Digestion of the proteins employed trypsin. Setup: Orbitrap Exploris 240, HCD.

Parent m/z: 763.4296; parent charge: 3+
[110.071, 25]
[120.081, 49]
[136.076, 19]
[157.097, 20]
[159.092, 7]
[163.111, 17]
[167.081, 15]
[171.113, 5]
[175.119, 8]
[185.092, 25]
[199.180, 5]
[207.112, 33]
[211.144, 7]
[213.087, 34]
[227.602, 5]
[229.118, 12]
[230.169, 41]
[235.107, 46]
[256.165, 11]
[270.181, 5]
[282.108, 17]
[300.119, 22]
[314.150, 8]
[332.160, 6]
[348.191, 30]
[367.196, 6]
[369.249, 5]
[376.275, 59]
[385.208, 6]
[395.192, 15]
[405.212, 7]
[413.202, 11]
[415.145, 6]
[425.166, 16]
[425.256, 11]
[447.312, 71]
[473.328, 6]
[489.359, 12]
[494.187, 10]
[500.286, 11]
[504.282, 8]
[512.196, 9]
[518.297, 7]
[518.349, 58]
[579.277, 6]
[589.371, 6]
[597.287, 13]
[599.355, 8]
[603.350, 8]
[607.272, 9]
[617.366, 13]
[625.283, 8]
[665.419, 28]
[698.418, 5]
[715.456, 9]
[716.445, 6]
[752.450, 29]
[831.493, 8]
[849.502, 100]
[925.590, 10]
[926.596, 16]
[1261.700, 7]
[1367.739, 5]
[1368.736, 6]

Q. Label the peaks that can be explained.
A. {"120.081": "Imm-F", "157.097": "int(GV)", "167.081": "int(PS-H2O)", "171.113": "int(IG)", "185.092": "int(PS)", "207.112": "a2", "211.144": "int(LP)", "213.087": "int(PD)", "230.169": "intact tag", "235.107": "b2", "256.165": "int(GVV)", "270.181": "int(IGV)", "282.108": "int(PDS-H2O)", "300.119": "int(PDS)", "314.150": "int(PSF-H2O)", "332.160": "int(PSF)", "348.191": "b3", "369.249": "int(IGVV)", "376.275": "y1", "385.208": "int(SLPS)", "413.202": "int(PDSL)", "415.145": "int(DPDS)", "425.166": "int(PDPD)", "425.256": "y6++", "447.312": "y2", "500.286": "b5-H2O", "512.196": "int(PDPDS)", "518.297": "b5", "518.349": "y3", "589.371": "a6", "597.287": "int(PDSLPS)", "599.355": "b6-H2O", "617.366": "b6", "625.283": "int(PDPDSL)", "665.419": "y4", "698.418": "b7-H2O", "752.450": "y5", "831.493": "y6-H2O", "849.502": "y6", "1261.700": "y10"}

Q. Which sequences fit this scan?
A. SFLIGVVVPDPDSLPSFAAK(tmt) (0.99)

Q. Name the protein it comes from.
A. Long-chain-fatty-acid--CoA ligase 5 (Acsl5, Q8JZR0), residues 580 to 599.

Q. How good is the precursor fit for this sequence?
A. The calculated value is m/z 763.4295, and the resulting error is +0.1 ppm.

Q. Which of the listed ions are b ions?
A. b2, b3, b5 and b6.